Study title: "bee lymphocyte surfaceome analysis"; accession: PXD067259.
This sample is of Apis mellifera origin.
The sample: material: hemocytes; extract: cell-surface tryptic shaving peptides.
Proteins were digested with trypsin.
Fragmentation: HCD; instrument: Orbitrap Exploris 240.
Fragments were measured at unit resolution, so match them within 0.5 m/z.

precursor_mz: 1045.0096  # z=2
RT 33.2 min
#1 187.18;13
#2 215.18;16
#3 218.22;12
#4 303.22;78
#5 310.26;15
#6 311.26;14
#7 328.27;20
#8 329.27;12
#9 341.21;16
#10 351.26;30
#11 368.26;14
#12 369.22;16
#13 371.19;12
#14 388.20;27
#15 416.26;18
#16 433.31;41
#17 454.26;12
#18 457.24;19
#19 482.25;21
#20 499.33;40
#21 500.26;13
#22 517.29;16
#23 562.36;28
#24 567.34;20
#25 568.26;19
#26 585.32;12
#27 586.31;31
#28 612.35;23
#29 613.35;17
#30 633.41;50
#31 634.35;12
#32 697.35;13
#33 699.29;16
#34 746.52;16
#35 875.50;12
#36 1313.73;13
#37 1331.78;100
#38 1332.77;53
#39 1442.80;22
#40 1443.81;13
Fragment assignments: y2+ 218.22, y4+ 433.31, y5+ 562.36, y6+ 633.41, y7+ 746.52, y8+ 875.50, y10++ 567.34, y12+ 1331.78, b3+ 303.22, b4+ 416.26, b5+ 517.29, y3-H2O+ 328.27, y12-H2O+ 1313.73, y13-NH3+ 1442.80, b5-H2O+ 499.33, b6-H2O+ 612.35, a4+ 388.20, y6+ 13C 634.35, y12+ 13C 1332.77, y13-NH3+ 13C 1443.81
Match: MGNLTLQPTEEEIAESQAK (0.99)
Modified residues: none | Elemental formula: C87H145N23O34S | Theoretical neutral mass: 2088.0045 Da | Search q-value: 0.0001 | Protein: STI1 domain-containing protein (LOC411171, A0A7M7IFD9) | Protein positions: 103-121 | Taxon: Apis mellifera | Neutral mass: 2088.005 Da | Order taken from the database: M1-N3, L6-Q7, P8-T9, S16-Q17, A18-K19